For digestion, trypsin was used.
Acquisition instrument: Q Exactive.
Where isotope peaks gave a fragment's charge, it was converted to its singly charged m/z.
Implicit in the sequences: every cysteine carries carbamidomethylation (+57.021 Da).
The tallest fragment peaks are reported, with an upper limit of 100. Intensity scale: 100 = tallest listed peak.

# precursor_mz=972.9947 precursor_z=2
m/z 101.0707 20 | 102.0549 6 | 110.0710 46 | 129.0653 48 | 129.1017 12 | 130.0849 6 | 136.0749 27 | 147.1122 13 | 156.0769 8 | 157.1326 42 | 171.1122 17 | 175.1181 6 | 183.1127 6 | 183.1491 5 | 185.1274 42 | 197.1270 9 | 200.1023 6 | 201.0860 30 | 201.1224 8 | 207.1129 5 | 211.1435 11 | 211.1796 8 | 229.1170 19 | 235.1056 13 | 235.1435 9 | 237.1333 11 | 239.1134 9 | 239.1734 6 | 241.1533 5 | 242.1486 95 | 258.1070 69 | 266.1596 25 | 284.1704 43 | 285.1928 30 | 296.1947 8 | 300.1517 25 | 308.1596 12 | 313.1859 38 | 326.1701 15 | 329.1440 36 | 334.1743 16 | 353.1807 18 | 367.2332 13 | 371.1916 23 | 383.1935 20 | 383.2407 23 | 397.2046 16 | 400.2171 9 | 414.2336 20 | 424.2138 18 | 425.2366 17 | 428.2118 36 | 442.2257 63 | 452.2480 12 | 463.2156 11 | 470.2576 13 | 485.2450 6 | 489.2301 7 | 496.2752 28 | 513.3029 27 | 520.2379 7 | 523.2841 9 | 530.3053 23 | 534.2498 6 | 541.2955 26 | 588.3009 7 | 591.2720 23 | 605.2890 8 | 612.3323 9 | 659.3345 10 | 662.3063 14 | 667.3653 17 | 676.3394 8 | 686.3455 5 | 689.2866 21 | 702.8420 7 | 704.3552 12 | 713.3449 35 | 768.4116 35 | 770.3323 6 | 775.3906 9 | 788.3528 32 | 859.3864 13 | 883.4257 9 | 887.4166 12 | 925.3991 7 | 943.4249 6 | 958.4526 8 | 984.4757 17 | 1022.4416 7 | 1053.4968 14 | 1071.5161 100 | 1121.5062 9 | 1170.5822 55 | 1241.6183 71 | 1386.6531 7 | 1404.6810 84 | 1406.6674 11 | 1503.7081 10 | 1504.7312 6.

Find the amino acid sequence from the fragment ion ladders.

The neutral mass of the precursor (m/z 972.9947, 2+) is 1943.975 Da.

y ladder from the C-terminus, baseline water + proton = 19.018:
y1 147.1122: +128.0944 = K
y2 284.1704: +137.0582 = H
y3 383.2407: +99.0703 = V
y4 530.3053: +147.0646 = F
y5 667.3653: +137.0600 = H
y6 768.4116: +101.0463 = T
y8 984.4757: +216.0641 = a mass that would fit D + T, or E + S
y9 1071.5161: +87.0404 = S
y10 1170.5822: +99.0661 = V
y11 1241.6183: +71.0361 = A
y12 1404.6810: +163.0627 = Y
Final y -> MH+: 540.30 = a gap, left open

Beginning at a proton (1.007), read the b ions from the N-terminus:
b2 185.1274: +184.1201 = a mass that would fit A + L/I
b3 242.1486: +57.0212 = G
b4 313.1859: +71.0373 = A
b5 442.2257: +129.0398 = E
b6 541.2955: +99.0698 = V
b7 704.3552: +163.0597 = Y
b8 775.3906: +71.0354 = A

So far the sequence reads [184.1201 Da]GAEVYAVS[216.0641 Da]THFVHK, with masses in place of the unread parts.

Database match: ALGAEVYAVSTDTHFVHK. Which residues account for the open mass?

AL accounts for the 184.1201 gap (calc. 184.121).
TD accounts for the 216.0641 gap (calc. 216.075).
The whole peptide comes to 1943.974 Da, against 1943.975 measured.

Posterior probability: 99%
Fragment matches: 101.0707 is int GA-CO; 102.0549 is imm. E; 110.0710 is imm. H; 129.0653 is int GA; 129.1017 is y1-H2O; 130.0849 is y1-NH3; 136.0749 is imm. Y; 147.1122 is y1; 157.1326 is a2; 171.1122 is int LG; 185.1274 is b2; 201.0860 is int AE; 201.1224 is int EV-CO; 207.1129 is int YA-CO; 229.1170 is int EV; 235.1056 is int YA; 237.1333 is int VH; 239.1134 is int TH; 242.1486 is b3; 258.1070 is int GAE; 266.1596 is y2-H2O; 284.1704 is y2; 285.1928 is a4; 300.1517 is int AEV; 313.1859 is b4; 334.1743 is int VYA; 371.1916 is int LGAE; 383.2407 is y3; 414.2336 is a5; 424.2138 is b5-H2O; 442.2257 is b5; 463.2156 is int AEVY; 485.2450 is int THFV; 513.3029 is a6; 523.2841 is b6-H2O; 530.3053 is y4; 541.2955 is b6; 667.3653 is y5; 686.3455 is b7-H2O; 702.8420 is y12^2; 704.3552 is b7; 768.4116 is y6; 775.3906 is b8; 984.4757 is y8; 1053.4968 is y9-H2O; 1071.5161 is y9; 1170.5822 is y10; 1241.6183 is y11; 1404.6810 is y12